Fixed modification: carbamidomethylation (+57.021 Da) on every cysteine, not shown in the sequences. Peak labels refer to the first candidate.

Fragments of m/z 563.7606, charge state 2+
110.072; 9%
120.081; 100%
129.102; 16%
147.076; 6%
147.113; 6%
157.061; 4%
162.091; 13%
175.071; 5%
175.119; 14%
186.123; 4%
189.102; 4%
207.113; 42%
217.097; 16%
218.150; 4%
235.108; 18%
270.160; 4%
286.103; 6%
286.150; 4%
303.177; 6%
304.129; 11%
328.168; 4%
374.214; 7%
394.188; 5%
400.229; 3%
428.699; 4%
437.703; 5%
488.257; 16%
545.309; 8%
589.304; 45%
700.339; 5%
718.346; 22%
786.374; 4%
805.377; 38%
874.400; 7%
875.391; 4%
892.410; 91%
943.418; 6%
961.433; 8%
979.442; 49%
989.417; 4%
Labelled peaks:
y(1) +R 175.119
y(2) +Q 303.177
y(3) +A 374.214
y(4) +N 488.257
y(5) +T 589.304
y(6) +E 718.346
y(7) +S 805.377
y(8) +S 892.410
y(9) +S 979.442
b(2) +FS 235.108
y(2)-NH3 286.150
y(6)-H2O 700.339
y(7)-H2O++ 394.188
y(8)-H2O 874.400
y(8)-NH3 875.391
y(8)-H2O++ 437.703
y(9)-H2O 961.433
b(2)-H2O 217.097
b(3)-H2O 304.129
a(2) 207.113
int. SS-CO 147.076
int. SS-H2O 157.061
int. SS 175.071
Imm-F 120.081
What it could be: {"FSSSETNAQR": 0.99}
Modified residues: none | Chemical formula: C45H71N15O19 | Precursor error: +1.4 ppm | Bonds covered: 9 of 9 | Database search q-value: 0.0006 | Protein's organism: Homo sapiens | Stretches of unproven order: none

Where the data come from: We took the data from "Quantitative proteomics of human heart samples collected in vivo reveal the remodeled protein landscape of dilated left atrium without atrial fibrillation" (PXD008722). The material is from Homo sapiens. Recorded for this sample: material: right atrium biopsy; clinical group: mitral valve regurgitation; fraction: 9. Protein digestion was performed with trypsin. Fragmentation was carried out by HCD, with Q Exactive as the instrument.